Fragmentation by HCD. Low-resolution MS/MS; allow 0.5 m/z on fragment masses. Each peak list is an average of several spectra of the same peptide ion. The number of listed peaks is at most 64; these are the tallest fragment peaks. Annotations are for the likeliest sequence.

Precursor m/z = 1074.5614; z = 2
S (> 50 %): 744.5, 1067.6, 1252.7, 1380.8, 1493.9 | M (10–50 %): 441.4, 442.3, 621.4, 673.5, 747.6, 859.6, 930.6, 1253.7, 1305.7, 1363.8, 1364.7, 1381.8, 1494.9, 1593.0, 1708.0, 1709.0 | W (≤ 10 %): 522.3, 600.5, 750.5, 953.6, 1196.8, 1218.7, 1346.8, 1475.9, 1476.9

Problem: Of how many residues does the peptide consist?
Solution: 20 residues.

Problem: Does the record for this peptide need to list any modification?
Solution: The answer is no.

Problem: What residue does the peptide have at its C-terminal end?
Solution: Arginine (R).

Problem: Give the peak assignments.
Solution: 441.4 -> b4, 673.5 -> y6, 744.5 -> y7, 747.6 -> y14²⁺, 750.5 -> b7-H2O, 859.6 -> y8, 930.6 -> y9, 953.6 -> b9, 1067.6 -> y10, 1218.7 -> b11, 1252.7 -> y12, 1253.7 -> y12 13C, 1363.8 -> y13-NH3, 1364.7 -> y13-NH3 13C, 1380.8 -> y13, 1381.8 -> y13 13C, 1476.9 -> y14-NH3, 1493.9 -> y14, 1494.9 -> y14 13C, 1593.0 -> y15, 1708.0 -> y16, 1709.0 -> y16 13C

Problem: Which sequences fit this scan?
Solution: NNLVDVLQGQHADASQLVAR (confident, 99%)